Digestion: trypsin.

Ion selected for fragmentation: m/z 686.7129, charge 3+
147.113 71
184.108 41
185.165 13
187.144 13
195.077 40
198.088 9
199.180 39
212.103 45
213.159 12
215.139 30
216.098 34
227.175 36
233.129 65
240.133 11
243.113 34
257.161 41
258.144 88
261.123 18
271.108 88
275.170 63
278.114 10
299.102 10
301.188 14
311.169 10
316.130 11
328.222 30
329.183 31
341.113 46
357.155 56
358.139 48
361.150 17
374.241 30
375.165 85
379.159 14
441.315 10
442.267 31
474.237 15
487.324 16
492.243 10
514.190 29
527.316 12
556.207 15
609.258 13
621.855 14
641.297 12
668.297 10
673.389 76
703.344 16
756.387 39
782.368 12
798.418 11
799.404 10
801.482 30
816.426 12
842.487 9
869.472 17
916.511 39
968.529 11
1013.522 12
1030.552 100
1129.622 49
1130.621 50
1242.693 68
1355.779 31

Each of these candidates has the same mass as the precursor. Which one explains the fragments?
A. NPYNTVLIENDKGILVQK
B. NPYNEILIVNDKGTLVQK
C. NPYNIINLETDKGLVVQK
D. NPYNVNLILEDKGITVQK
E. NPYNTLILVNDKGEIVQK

Selected: E, NPYNTLILVNDKGEIVQK.

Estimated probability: 99%
Peak assignments:
147.113,y1
184.108,a2
185.165,LV-CO internal
187.144,TL-CO internal
195.077,b2-NH3
198.088,NT-H2O internal
199.180,LI-CO internal
212.103,b2
213.159,LV internal
215.139,TL internal
216.098,NT internal
227.175,LI internal
233.129,PY-CO internal
257.161,y2-H2O
258.144,y2-NH3
261.123,PY internal
275.170,y2
278.114,YN internal
311.169,NTL-H2O internal
328.222,TLI internal
329.183,NTL internal
357.155,b3-H2O
358.139,b3-NH3
361.150,YNT-H2O internal
374.241,y3
375.165,b3
379.159,YNT internal
442.267,NTLI internal
487.324,y4
492.243,YNTL internal
621.855,y11(2+)
673.389,y6
703.344,b6
798.418,b7-H2O
799.404,b7-NH3
801.482,y7
816.426,b7
842.487,y15(2+)
916.511,y8
1013.522,y9-NH3
1030.552,y9
1129.622,y10
1130.621,y10 13C
1355.779,y12